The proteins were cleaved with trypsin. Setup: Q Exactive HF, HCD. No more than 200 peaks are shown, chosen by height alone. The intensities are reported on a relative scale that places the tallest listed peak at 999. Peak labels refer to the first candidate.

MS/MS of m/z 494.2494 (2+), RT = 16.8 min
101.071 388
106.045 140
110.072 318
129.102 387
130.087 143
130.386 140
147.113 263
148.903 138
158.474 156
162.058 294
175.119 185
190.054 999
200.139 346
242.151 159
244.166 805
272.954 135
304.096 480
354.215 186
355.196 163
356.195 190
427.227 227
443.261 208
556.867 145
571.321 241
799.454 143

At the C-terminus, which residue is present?
K = lysine.

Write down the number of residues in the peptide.
8 residues in total.

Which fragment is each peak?
190.054: b1
244.166: y2
304.096: b2
101.071: imm(Q)
129.102: y1-H2O
162.058: a1
147.113: y1
571.321: y5
427.227: int(NLQA)
443.261: y4
356.195: int(NLQ)
354.215: y3-H2O
355.196: y3-NH3
242.151: int(LQ)
130.087: y1-NH3

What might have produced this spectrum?
(+42.01)-M(+15.99)NLQAQPK
ID confidence: firm, 99%